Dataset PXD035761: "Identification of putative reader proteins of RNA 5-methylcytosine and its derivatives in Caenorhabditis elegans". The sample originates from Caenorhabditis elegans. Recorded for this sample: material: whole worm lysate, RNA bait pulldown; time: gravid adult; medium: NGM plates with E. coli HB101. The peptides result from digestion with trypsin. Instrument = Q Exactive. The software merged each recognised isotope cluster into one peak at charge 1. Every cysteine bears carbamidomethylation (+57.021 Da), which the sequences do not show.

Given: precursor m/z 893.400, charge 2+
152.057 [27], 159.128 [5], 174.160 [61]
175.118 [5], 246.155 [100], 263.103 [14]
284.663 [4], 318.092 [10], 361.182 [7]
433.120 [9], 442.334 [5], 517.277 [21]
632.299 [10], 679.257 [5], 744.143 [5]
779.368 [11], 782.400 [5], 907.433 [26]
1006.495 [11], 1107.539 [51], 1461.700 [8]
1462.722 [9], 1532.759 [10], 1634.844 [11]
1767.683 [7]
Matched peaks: [(175.118, "y1"), (246.155, "y2"), (361.182, "y3"), (517.277, "y5"), (632.299, "y6"), (779.368, "y7"), (907.433, "y8"), (1006.495, "y9"), (1107.539, "y10"), (263.103, "b2"), (679.257, "b6"), (318.092, "internal DSD"), (433.120, "internal DSDD")]
Suggested sequence: FDSDDVTVQFDGVN[Deamidated]AR
Reliability: 99%
Could also be: none found
Mods: deamidation on N14; Formula: C76H112N20O30; Matched intensity: 64%; Bond coverage: 10 of 15; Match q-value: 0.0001; Protein: Vitellogenin-6 (vit-6, P18948); Location: 1449-1464; Organism: Caenorhabditis elegans; Neutral mass: 1784.785 Da; Order taken from the database: F1-D2, S3-V6, G12-V13